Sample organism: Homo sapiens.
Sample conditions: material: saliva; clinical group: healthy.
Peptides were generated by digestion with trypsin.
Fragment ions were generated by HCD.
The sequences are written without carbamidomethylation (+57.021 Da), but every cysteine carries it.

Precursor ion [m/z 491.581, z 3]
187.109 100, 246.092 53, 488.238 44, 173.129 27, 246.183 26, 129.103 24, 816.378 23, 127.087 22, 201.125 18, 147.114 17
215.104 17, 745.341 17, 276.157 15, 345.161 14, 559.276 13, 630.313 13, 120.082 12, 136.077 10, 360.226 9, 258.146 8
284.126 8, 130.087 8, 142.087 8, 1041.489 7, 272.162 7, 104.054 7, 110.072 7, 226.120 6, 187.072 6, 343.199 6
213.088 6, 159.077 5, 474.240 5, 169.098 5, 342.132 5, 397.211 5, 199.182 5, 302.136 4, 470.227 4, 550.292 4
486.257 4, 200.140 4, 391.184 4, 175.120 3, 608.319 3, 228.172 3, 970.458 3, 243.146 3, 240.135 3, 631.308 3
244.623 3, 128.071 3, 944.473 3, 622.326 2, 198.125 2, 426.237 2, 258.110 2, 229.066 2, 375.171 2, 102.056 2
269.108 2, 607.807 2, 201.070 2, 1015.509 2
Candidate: DVSLAK(+43.01)ADAAPDEK
ID confidence: 55%
Other possibilities: (+43.01)-DVSLAKADAAPDEK (confidence 45%)
Positional isomers that this scan does not fully resolve.
Protein: Polymeric immunoglobulin receptor (PIGR, P01833)
Taxon: Homo sapiens
Measured neutral mass: 1471.721 Da
What each peak is, taking the likeliest candidate: a2 (187.109), y4 (488.238), int. SL-CO (173.129), y1-H2O (129.103), y8 (816.378), int. SL (201.125), y1 (147.114), b2 (215.104), y7 (745.341), y2 (276.157), y5 (559.276), y6 (630.313), y2-H2O (258.146), b3-H2O (284.126), y1-NH3 (130.087), y10-NH3 (1041.489), int. SLA (272.162), int. AD (187.072), int. PD (213.088), int. AD-CO (159.077), int. AP (169.098), int. PDE (342.132), b4-H2O (397.211), b3 (302.136), y4-H2O (470.227), b5 (486.257), y3 (391.184), y9-NH3 (970.458), int. AK(+43.01) (243.146), int. AAP (240.135), y4^2 (244.623), int. ADA (258.110), imm(E) (102.056)